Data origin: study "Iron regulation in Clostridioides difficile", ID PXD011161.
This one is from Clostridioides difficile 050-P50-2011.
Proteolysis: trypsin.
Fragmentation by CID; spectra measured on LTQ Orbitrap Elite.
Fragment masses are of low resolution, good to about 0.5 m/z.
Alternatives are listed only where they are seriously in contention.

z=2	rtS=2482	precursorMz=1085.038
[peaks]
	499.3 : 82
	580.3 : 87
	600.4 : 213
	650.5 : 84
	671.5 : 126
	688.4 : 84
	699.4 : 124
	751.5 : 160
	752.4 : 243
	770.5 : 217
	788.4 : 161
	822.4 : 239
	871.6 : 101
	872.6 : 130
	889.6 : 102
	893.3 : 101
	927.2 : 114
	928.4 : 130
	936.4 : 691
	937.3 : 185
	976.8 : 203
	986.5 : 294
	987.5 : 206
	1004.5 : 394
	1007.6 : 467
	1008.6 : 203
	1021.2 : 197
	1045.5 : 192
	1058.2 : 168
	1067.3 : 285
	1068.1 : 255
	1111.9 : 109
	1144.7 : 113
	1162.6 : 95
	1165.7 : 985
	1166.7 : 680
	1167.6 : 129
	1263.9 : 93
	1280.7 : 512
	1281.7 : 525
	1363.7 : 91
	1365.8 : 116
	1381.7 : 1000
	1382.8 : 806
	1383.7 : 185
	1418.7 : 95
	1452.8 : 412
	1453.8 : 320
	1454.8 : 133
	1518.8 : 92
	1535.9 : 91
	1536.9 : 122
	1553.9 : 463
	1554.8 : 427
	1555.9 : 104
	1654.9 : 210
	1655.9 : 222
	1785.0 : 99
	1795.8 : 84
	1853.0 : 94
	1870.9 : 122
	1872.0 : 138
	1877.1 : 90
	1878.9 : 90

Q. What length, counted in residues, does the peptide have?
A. Residue count: 22.

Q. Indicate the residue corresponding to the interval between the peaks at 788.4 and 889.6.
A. The two peaks differ by 101.2; this matches threonine (T), residue mass 101.0.

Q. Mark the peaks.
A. 650.5 y5; 699.4 b8-H2O; 751.5 y6; 770.5 b9-H2O; 788.4 b9; 871.6 b10-H2O; 889.6 b10; 927.2 y18-H2O 2+; 936.4 y18 2+; 986.5 b11-H2O; 987.5 b11-H2O M+1; 1004.5 b11; 1007.6 y9; 1008.6 y9 M+1; 1021.2 y20 2+; 1162.6 b13; 1165.7 y11; 1166.7 y11 M+1; 1280.7 y12; 1363.7 y13-H2O; 1381.7 y13; 1382.8 y13 M+1; 1418.7 b16; 1452.8 y14; 1453.8 y14 M+1; 1536.9 y15-NH3; 1553.9 y15; 1554.8 y15 M+1; 1654.9 y16; 1655.9 y16 M+1; 1795.8 b19; 1870.9 y18; 1872.0 y18 M+1

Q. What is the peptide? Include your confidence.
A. AGAVSETTATDSAANATFEVKK (very high)

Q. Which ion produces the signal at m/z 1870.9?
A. You are looking at y18 at m/z 1870.9, which corresponds to the last 18 residues (SETTATDSAANATFEVKK), charge 1+.